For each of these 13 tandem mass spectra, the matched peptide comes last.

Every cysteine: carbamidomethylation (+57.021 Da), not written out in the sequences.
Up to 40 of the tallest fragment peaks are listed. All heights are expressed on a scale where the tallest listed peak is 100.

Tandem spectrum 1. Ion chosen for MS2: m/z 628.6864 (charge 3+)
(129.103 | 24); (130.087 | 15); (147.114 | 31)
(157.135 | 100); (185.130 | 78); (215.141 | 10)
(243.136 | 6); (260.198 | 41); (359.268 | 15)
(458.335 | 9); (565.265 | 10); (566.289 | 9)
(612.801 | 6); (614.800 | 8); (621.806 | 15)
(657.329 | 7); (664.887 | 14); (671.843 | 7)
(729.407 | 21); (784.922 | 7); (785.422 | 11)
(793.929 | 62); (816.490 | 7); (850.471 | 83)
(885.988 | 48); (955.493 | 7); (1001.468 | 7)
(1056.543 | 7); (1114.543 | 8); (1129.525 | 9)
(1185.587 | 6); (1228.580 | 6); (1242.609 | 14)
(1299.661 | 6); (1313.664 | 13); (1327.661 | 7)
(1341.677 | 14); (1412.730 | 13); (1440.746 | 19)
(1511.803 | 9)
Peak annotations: y1 (147.114) | y2 (260.198) | y3 (359.268) | y4 (458.335) | y7 (816.490) | y11^2 (664.887) | y12^2 (729.407) | y13^2 (793.929) | y14^2 (850.471) | y15^2 (885.988) | b2 (185.130) | b8 (955.493) | y1-18 (129.103) | y1-17 (130.087) | y13-18^2 (784.922) | y13-17^2 (785.422) | a2 (157.135) | int LT (215.141) | int LE (243.136)
Plausible peptides:
* LALEENRELTEQVVLK, probability 99%
Modified residues: none
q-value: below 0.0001

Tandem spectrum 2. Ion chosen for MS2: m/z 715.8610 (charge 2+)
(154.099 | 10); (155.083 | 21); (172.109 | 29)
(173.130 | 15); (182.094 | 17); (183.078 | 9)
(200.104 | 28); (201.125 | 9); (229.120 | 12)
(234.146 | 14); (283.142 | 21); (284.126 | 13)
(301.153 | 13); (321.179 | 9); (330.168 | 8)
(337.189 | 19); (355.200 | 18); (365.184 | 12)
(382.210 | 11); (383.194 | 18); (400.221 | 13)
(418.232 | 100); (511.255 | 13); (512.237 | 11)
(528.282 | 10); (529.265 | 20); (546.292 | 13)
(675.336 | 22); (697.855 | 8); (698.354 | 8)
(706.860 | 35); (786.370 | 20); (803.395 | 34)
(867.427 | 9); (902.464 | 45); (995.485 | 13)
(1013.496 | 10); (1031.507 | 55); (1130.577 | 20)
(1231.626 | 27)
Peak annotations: y2 (234.146) | y3 (321.179) | y4 (418.232) | y5 (546.292) | y6 (675.336) | y7 (803.395) | y8 (902.464) | y9 (1031.507) | y10 (1130.577) | y11 (1231.626) | b2 (200.104) | b3 (301.153) | b4 (400.221) | b5 (529.265) | b9 (1013.496) | y5-18 (528.282) | y7-17 (786.370) | b2-18 (182.094) | b2-17 (183.078) | b3-18 (283.142) | b3-17 (284.126) | b4-18 (382.210) | b4-17 (383.194) | b5-18 (511.255) | b5-17 (512.237) | b8-18 (867.427) | b9-18 (995.485) | a2 (172.109) | precursor-18^2 (706.860) | int TV-28 (173.130) | int TV (201.125) | int VE (229.120) | int TVE (330.168)
Plausible peptides:
* QATVEVQEQPSSK, probability 99%
Modified residues: none
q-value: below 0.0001

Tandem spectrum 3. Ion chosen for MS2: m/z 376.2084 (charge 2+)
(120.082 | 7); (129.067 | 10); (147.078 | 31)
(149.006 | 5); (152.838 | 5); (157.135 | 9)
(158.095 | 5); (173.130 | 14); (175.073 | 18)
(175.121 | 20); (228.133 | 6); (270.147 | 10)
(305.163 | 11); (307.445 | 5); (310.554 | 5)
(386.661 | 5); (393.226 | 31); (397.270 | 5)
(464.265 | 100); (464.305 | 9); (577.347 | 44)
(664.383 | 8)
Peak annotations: y1 (175.121) | y3 (393.226) | y4 (464.265) | y5 (577.347) | y6 (664.383) | b2 (175.073) | y1-17 (158.095) | y2-17 (305.163) | b3-18 (270.147) | a2 (147.078) | imm F (120.082)
Plausible peptides:
* SSLAAFR, probability 99%
Modified residues: none
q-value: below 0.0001

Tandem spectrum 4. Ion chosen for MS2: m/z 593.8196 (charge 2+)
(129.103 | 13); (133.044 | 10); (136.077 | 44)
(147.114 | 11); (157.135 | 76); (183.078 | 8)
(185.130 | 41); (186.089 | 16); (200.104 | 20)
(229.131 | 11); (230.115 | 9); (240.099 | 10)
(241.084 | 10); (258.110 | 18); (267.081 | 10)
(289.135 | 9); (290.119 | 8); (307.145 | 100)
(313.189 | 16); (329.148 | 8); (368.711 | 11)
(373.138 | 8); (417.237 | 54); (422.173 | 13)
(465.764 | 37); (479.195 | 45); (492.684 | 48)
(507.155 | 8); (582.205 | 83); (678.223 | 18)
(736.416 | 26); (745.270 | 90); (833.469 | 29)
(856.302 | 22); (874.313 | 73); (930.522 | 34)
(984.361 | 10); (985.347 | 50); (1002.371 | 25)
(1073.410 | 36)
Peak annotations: y8 (736.416) | y8^2 (368.711) | y9 (833.469) | y9^2 (417.237) | y10 (930.522) | y10^2 (465.764) | b3 (186.089)
Plausible peptides:
* AGGAPPPAGAPAPR, probability 90%
Modified residues: none
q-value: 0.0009

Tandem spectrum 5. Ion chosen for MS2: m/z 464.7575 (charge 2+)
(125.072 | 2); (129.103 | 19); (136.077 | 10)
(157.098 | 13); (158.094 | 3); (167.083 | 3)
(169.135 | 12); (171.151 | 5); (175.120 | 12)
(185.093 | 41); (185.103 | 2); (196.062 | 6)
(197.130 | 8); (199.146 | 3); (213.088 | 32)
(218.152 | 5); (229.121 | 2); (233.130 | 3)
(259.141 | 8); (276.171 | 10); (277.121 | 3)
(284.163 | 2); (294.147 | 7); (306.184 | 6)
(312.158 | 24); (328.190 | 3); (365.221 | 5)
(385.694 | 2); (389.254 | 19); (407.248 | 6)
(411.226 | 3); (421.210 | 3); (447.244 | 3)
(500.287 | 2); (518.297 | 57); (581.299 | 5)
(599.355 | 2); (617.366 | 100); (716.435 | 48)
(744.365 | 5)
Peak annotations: y1 (175.120) | y2 (276.171) | y3 (389.254) | y4 (518.297) | y5 (617.366) | y6 (716.435) | y7^2 (407.248) | b2 (213.088) | b3 (312.158) | b4 (411.226) | y1-17 (158.094) | y2-17 (259.141) | y4-18 (500.287) | y5-18 (599.355) | b3-18 (294.147) | a2 (185.093) | a3 (284.163) | int PV-28 (169.135) | int VV-28 (171.151) | int PV (197.130) | int VV (199.146) | int VE (229.121) | int VVE (328.190)
Plausible peptides:
* DPVVEITR, probability 99%
Modified residues: none
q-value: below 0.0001

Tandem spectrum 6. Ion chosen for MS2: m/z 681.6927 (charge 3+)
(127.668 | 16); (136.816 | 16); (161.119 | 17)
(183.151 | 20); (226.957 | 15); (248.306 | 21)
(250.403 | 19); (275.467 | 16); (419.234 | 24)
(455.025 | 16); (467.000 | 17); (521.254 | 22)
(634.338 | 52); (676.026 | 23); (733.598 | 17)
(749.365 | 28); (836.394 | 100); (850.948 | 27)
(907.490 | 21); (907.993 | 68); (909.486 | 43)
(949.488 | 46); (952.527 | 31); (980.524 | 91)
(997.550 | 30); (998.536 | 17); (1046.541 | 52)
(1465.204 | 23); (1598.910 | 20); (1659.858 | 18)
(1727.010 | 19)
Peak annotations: y4 (521.254) | y5 (634.338) | y6 (749.365) | y7 (836.394) | y8 (949.488) | y9 (1046.541) | y16^2 (850.948) | y17^2 (907.490) | b10 (997.550) | b8-18^2 (419.234) | b9-17 (909.486) | b10-17 (980.524) | precursor-17^3 (676.026)
Plausible peptides:
* QTIAGRLDAAPISDLSVCR, probability 90%
Modified residues: only the fixed ones
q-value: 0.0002

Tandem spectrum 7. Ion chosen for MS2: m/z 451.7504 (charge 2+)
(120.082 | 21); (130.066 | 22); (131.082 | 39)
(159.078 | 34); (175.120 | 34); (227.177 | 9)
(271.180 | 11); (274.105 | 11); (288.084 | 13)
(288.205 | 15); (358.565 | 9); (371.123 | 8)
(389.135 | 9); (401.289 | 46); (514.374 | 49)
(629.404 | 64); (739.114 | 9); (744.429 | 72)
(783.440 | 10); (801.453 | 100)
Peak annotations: y1 (175.120) | y2 (288.205) | y3 (401.289) | y4 (514.374) | y5 (629.404) | y6 (744.429) | y7 (801.453) | b2 (159.078) | b3 (274.105) | b4 (389.135) | y2-17 (271.180) | y7-18 (783.440) | b4-18 (371.123) | a2 (131.082) | int LL (227.177) | int GDD (288.084)
Plausible peptides:
* TGDDLLIR, probability 99%
Modified residues: none
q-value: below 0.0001

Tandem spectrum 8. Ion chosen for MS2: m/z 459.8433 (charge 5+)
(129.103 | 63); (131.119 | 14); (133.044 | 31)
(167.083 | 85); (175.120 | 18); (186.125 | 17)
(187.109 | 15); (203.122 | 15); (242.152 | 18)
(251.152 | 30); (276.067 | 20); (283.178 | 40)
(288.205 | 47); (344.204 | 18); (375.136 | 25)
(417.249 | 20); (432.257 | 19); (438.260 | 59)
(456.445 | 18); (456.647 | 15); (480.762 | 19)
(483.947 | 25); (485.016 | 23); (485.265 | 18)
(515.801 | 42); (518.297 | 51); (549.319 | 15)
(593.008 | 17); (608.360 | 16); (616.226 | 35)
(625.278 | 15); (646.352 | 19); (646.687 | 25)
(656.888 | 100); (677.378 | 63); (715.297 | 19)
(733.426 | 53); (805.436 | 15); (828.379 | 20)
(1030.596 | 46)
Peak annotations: y1 (175.120) | y2 (288.205) | y3 (417.249) | y4 (518.297) | y6 (733.426) | y9 (1030.596) | y9^2 (515.801) | y9^3 (344.204) | y11^2 (608.360) | y12^2 (656.888) | y12^3 (438.260) | y13^3 (483.947) | y16^3 (593.008) | y17^3 (646.352) | b5-18 (616.226) | b6-18 (715.297) | b7-18 (828.379) | precursor-17^5 (456.445) | int GK (186.125) | int VS (187.109) | int LH (251.152) | int CD (276.067) | int PGK (283.178) | int VCD (375.136) | imm C(cam) (133.044) | precursor-17^5 isotope (456.647) | y17^3 isotope (646.687)
Plausible peptides:
* QMVCDVLHPGKPTVSKTEIR, probability 99%
Modified residues: only the fixed ones
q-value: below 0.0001

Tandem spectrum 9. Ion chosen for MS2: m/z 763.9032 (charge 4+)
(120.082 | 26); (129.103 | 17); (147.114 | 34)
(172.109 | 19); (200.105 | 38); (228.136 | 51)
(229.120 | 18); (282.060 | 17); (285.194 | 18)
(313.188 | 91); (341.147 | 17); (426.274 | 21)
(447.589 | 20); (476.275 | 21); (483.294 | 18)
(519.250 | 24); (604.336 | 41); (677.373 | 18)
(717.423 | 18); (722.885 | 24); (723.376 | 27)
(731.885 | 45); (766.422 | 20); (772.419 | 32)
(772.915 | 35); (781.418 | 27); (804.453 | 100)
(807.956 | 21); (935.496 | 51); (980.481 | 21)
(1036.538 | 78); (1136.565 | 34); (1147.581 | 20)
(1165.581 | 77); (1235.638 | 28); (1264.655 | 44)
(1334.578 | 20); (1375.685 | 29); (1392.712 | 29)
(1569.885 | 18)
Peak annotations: y1 (147.114) | y4 (476.275) | y5 (604.336) | y6 (717.423) | y7 (804.453) | y8 (935.496) | y9 (1036.538) | y10 (1165.581) | y11 (1264.655) | y12 (1392.712) | b2 (200.105) | b3 (313.188) | b4 (426.274) | b5 (483.294) | b8 (766.422) | b12 (1235.638) | b14^2 (731.885) | b15^2 (781.418) | y1-18 (129.103) | y10-18 (1147.581) | y12-17 (1375.685) | b7-18 (677.373) | b14-18^2 (722.885) | b14-17^2 (723.376) | b15-18^2 (772.419) | b15-17^2 (772.915) | a2 (172.109) | a3 (285.194) | int LN (228.136) | int VE (229.120) | int GPDA (341.147)
Plausible peptides:
* QALLGPDAKPDELNVVQVETMSLQETVK, probability 98%
Modified residues: none
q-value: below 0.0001

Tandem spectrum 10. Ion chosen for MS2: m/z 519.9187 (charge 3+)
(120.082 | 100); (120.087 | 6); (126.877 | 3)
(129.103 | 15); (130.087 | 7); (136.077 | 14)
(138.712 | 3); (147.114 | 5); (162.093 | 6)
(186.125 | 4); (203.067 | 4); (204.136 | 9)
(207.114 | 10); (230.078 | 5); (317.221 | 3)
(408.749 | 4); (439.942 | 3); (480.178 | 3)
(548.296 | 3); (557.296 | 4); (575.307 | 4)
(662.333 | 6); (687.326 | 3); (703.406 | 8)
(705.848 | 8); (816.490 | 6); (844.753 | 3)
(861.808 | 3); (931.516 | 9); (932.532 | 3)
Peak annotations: y1 (147.114) | y2 (204.136) | y3 (317.221) | y5 (575.307) | y6 (703.406) | y7 (816.490) | y7^2 (408.749) | y8 (931.516) | y11^2 (662.333) | y12^2 (705.848) | y1-18 (129.103) | y1-17 (130.087) | y2-18 (186.125) | y5-18 (557.296) | a2 (207.114) | int SD (203.067) | int DN (230.078) | int SDNY (480.178) | imm F (120.082) | imm Y (136.077)
Plausible peptides:
* FSDNYDLKEELGK, probability 99%
Modified residues: none
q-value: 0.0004

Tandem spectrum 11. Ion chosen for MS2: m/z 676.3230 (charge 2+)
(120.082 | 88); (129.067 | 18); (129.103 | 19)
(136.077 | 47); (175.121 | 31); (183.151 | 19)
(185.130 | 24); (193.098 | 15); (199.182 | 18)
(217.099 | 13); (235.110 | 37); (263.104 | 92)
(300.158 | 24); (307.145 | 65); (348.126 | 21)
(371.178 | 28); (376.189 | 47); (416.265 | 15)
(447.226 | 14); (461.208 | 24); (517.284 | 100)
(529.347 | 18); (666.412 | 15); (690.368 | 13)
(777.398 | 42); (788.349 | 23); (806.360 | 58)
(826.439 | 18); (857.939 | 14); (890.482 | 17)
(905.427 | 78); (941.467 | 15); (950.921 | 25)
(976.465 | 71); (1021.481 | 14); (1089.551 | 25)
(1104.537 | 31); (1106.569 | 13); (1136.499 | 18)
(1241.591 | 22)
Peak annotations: y2 (307.145) | y4 (517.284) | y6 (806.360) | y7 (905.427) | y8 (976.465) | y9 (1089.551) | b2 (263.104) | b3 (376.189) | b4 (447.226) | y1-18 (129.103) | y6-18 (788.349) | a2 (235.110) | int LA (185.130) | int DLA (300.158) | int CPI (371.178) | imm F (120.082)
Plausible peptides:
* FDLAVECPICK, probability 99%
Modified residues: only the fixed ones
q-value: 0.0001

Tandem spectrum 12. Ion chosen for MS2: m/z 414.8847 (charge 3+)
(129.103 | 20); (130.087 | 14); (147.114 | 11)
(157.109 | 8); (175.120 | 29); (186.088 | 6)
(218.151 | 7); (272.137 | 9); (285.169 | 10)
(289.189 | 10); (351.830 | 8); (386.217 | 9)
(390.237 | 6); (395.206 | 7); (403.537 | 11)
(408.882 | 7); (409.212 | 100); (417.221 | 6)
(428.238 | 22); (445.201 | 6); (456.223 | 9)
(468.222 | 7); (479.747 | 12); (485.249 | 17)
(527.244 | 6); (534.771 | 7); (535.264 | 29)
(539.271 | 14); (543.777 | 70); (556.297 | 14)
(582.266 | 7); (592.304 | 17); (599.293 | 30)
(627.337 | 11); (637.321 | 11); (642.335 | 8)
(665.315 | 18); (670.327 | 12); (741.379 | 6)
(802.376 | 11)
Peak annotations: y1 (175.120) | y8^2 (479.747) | y9^2 (543.777) | b2 (285.169) | b4 (485.249) | b5 (599.293) | b6 (670.327) | b9^2 (534.771) | y1-18 (157.109) | y3-17 (428.238) | y4-17 (556.297) | y5-17 (627.337) | y6-17 (741.379) | y9-17^2 (535.264) | b4-17 (468.222) | b5-17 (582.266) | a3 (386.217) | a6 (642.335) | precursor-18^3 (408.882) | precursor-17^3 (409.212) | int AN (186.088)
Plausible peptides:
* RQEANAQNRR, probability 99%
Modified residues: none
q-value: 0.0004

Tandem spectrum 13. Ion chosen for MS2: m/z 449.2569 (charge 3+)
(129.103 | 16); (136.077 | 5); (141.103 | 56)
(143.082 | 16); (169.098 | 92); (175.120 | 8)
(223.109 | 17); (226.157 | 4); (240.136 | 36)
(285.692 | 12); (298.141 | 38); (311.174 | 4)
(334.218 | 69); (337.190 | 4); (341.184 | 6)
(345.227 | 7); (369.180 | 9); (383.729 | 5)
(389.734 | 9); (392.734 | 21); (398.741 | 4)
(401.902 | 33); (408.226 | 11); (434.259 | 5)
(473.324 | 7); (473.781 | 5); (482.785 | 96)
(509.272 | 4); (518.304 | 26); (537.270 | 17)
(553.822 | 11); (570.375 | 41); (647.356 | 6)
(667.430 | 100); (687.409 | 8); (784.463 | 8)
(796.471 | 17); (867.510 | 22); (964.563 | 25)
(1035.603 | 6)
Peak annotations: y1 (175.120) | y3 (345.227) | y4 (473.324) | y5 (570.375) | y5^2 (285.692) | y6 (667.430) | y6^2 (334.218) | y7 (796.471) | y7^2 (398.741) | y8 (867.510) | y8^2 (434.259) | y9 (964.563) | y9^2 (482.785) | y10 (1035.603) | y10^2 (518.304) | y11^2 (553.822) | y12^3 (401.902) | b2 (143.082) | b3 (240.136) | b4 (311.174) | y7-18^2 (389.734) | y9-18^2 (473.781) | int AP-28 (141.103) | int AP (169.098) | int PK (226.157) | int PAE (298.141) | int PAAP (337.190) | int APAE (369.180) | int PAAPA (408.226) | int PAAPAE (537.270)
Plausible peptides:
* AAPAAPAEPPKAVR, probability 99%
Modified residues: none
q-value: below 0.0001

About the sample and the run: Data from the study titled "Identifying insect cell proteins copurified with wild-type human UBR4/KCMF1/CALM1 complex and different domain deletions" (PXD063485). In terms of species, the sample is from Trichoplusia ni. Complexes overexpressed in High Five cells, purified by HisTrap and size-exclusion chromatography; in-solution urea denaturation, DTT/IAA, digestion with trypsin, LysC or AspN (semi-specific N-terminal search); Orbitrap Exploris 480. Sample conditions: strain: High Five cells; material: purified recombinant human UBR4/KCMF1/CALM1 complex with copurified insect proteins; extract: HisTrap affinity and size-exclusion purification. Proteins were proteolysed with trypsin. Fragmentation: HCD; instrument: Orbitrap Exploris 480.